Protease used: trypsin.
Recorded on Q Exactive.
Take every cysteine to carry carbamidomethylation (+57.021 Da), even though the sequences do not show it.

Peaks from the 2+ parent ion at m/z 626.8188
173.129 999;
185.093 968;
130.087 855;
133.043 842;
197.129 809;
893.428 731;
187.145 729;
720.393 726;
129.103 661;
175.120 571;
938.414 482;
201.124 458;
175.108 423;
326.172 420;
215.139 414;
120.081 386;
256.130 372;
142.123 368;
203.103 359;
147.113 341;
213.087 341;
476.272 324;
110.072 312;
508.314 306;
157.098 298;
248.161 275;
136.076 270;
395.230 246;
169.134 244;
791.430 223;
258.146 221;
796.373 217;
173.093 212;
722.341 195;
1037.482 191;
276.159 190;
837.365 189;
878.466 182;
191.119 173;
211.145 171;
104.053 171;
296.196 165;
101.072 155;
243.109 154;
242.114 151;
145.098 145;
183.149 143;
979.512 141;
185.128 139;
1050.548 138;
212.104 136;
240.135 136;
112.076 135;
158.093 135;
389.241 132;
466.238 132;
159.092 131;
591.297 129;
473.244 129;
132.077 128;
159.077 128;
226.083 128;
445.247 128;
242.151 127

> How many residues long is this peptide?
12 residues.

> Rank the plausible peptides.
TTATSAPDLFTK, 90%

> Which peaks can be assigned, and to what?
imm. F = 120.081, y1-H2O = 129.103, y1-NH3 = 130.087, y1 = 147.113, a2 = 175.108, b2-H2O = 185.093, b2 = 203.103, y2 = 248.161, b3-H2O = 256.130, int(PDL) = 326.172, y3 = 395.230, int(PDLF) = 473.244, y4 = 508.314, y6 = 720.393, y7 = 791.430, y8 = 878.466, y9 = 979.512, y10 = 1050.548

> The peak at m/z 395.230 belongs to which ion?
m/z 395.230 represents y3, namely the last 3 residues (FTK), charge 1+.

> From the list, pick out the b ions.
b2.

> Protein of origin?
Spermine/spermidine synthase (NCU04698, Q7S5X0), residues 29 to 40.